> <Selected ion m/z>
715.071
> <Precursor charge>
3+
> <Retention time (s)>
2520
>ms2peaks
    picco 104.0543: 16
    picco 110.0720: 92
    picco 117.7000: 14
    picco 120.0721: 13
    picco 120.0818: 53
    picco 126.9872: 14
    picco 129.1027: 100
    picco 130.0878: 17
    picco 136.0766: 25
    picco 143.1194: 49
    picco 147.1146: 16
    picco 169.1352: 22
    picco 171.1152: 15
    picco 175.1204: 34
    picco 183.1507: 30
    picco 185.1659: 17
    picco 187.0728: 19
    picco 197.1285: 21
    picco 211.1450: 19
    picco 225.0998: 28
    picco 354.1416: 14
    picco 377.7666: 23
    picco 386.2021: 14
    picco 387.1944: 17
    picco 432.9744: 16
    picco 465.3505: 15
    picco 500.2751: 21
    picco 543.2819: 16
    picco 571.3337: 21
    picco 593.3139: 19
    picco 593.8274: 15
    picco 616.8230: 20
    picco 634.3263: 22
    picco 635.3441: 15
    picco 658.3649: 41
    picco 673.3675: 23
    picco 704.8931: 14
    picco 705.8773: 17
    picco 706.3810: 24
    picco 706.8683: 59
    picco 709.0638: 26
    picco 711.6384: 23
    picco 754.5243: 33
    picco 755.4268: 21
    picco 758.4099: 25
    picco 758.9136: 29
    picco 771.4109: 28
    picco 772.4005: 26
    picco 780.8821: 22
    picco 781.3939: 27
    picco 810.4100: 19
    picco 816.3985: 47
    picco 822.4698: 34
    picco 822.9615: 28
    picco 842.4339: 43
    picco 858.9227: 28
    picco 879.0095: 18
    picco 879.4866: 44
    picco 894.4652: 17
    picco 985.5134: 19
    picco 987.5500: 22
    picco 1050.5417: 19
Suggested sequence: GLTDLKGLIFGSVAHTMLNR (very likely)
Chemical formula: C95H159N27O27S | Calculated monoisotopic mass: 2142.1619 Da | Intensity explained: 40% | Backbone bonds with an ion: 11 of 19
Peak identities: y1 = 175.1204; y5 = 634.3263; y6 = 771.4109; y6++ = 386.2021; y7 = 842.4339; y10++ = 543.2819; y11++ = 616.8230; y12++ = 673.3675; y14++ = 758.4099; y15++ = 822.4698; y16++ = 879.0095; y18+++ = 658.3649; b2 = 171.1152; b4 = 387.1944; b5 = 500.2751; b15++ = 755.4268; a2 = 143.1194; prec-H2O+++ = 709.0638; imm. M = 104.0543; imm. H = 110.0720; imm. F = 120.0818; y14++ 13C = 758.9136

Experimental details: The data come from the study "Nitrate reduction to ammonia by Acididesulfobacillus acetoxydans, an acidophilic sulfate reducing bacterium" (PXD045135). Source species: Acididesulfobacillus acetoxydans. The sample: strain: DSM 29876; material: cells; medium: anoxic basal medium with glycerol and yeast extract; time: mid-exponential phase; treatment: sulfate as electron acceptor (20 mM sulfate). Proteolysis: trypsin. Which instrument and fragmentation? Orbitrap Exploris 480 and HCD.